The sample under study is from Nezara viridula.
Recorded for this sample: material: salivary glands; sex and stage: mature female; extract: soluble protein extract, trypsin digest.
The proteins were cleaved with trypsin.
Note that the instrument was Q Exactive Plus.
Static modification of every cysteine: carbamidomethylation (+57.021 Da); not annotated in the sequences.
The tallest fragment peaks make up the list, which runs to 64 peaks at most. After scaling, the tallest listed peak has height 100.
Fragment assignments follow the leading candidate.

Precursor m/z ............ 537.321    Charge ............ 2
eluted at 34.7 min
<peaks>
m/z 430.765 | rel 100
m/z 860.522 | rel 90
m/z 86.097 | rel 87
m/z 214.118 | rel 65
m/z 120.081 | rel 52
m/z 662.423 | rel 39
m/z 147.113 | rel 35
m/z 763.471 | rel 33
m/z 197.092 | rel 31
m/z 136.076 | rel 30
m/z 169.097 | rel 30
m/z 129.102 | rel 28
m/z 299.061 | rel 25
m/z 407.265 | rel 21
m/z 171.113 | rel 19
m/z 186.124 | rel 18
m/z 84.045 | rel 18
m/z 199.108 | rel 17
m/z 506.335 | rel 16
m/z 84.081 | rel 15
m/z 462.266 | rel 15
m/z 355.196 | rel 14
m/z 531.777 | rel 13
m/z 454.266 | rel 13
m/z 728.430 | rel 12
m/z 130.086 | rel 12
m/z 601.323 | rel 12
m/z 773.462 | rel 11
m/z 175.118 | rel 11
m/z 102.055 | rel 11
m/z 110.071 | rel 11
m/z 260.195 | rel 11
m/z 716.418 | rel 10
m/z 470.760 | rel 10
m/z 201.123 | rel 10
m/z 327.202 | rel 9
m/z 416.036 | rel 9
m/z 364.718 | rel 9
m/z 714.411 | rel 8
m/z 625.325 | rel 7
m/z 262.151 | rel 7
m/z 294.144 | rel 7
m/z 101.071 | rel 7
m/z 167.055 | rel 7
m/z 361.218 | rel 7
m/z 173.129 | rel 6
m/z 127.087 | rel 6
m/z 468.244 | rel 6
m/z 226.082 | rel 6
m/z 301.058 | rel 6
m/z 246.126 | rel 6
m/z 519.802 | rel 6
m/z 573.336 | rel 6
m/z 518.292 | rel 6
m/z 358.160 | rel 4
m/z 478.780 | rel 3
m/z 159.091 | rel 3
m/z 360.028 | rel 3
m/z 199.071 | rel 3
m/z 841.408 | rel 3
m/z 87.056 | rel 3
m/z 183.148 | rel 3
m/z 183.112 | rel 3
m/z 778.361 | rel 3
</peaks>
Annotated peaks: y(1) at 147.113 | y(2) at 260.195 | y(3) at 407.265 | y(4) at 506.335 | y(6) at 662.423 | y(7) at 763.471 | y(8) at 860.522 | y(8)++ at 430.765 | b(2) at 214.118 | y(1)-H2O at 129.102 | y(1)-NH3 at 130.086 | y(9)-H2O++ at 478.780 | b(2)-NH3 at 197.092 | b(3)-NH3 at 294.144 | a(2) at 186.124 | int PT-CO at 171.113 | int PT at 199.108 | int PTGV at 355.196 | int PTGVV at 454.266 | imm K-NH3 at 84.081 | imm L/I at 86.097 | imm N at 87.056 | imm F at 120.081
Candidates:
1. VNPTGVVFLK	0.99
Modifications: none
Calculated mass: 1072.6281 Da
Intensity explained: 66%
Cleavages seen: 7 of 9
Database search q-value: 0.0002
Protein's organism: Nezara viridula